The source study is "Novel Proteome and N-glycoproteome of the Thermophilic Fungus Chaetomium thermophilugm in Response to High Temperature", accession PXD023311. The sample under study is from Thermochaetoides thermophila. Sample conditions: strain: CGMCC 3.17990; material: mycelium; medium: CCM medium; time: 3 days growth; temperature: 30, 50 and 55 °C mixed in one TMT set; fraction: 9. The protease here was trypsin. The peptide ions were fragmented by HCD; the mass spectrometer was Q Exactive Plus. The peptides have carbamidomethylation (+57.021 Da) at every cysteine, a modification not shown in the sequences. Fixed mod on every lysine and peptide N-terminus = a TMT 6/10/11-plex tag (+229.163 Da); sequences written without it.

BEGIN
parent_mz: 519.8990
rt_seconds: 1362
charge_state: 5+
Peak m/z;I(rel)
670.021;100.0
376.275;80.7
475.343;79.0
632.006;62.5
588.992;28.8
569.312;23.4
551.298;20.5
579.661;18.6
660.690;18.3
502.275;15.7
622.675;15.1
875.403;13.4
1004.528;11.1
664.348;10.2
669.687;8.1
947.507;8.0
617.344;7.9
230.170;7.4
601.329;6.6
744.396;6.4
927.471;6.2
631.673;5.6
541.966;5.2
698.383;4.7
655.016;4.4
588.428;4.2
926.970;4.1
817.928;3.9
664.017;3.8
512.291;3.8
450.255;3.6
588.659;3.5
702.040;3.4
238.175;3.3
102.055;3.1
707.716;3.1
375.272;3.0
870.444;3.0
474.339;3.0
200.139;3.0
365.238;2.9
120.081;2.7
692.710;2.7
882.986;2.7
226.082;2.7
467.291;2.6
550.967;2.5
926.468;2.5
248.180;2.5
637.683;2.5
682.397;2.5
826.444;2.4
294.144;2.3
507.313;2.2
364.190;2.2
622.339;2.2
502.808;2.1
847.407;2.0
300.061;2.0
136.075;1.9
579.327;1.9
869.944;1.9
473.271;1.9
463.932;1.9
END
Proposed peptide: KGTTSANDRDFLENIVK
Reliability: 99%
Could also be: none close
Monoisotopic mass: 2594.4637 Da
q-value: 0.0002
Protein's organism: Chaetomium thermophilum
Measured neutral mass: 2594.459 Da
Order not fixed by the main ion series: K1-S5, N7-D8
Marked peaks: 376.275 = y1 +K, 475.343 = y2 +V, 238.175 = y2^2, 588.428 = y3 +I, 467.291 = b5^2, 502.808 = b6^2 +A, 617.344 = b8^2 +ND, 463.932 = b9^3 +R, 502.275 = b10^3 +D, 826.444 = b11^2 +F, 551.298 = b11^3, 882.986 = b12^2 +L, 588.992 = b12^3, 947.507 = b13^2 +E, 632.006 = b13^3, 1004.528 = b14^2 +N, 670.021 = b14^3, 707.716 = b15^3 +I, 744.396 = b10-NH3^2, 817.928 = b11-NH3^2, 102.055 = immonium E, 120.081 = immonium F, 230.170 = cleaved tag